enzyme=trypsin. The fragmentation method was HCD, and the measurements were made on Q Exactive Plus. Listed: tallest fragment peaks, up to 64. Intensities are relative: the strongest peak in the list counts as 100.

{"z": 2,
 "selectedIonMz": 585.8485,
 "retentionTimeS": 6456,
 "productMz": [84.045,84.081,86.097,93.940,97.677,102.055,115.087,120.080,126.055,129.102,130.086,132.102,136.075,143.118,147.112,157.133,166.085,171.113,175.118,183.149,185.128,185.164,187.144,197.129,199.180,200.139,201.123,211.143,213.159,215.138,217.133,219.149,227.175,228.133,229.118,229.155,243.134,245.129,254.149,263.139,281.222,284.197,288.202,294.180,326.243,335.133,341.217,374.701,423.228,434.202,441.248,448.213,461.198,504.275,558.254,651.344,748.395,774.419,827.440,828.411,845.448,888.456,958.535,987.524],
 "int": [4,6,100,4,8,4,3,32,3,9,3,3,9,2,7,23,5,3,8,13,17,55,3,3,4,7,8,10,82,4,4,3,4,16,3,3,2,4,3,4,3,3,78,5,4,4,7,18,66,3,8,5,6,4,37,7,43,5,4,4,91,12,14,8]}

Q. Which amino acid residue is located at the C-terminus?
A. Arginine (R)

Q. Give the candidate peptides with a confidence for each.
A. {"LVIPPFTDIR": 0.99}

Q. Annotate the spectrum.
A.
- 86.097: imm(L/I)
- 120.080: imm(F)
- 175.118: y1
- 183.149: IP-CO internal
- 185.164: a2
- 201.123: DI-CO internal
- 211.143: IP internal
- 213.159: b2
- 217.133: PF-CO internal
- 229.118: DI internal
- 245.129: PF internal
- 288.202: y2
- 326.243: b3
- 374.701: y6++
- 423.228: y7++
- 461.198: PFTD internal
- 504.275: y4
- 558.254: PPFTD internal
- 651.344: y5
- 748.395: y6
- 827.440: y7-H2O
- 845.448: y7
- 958.535: y8

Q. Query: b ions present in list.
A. b2 and b3.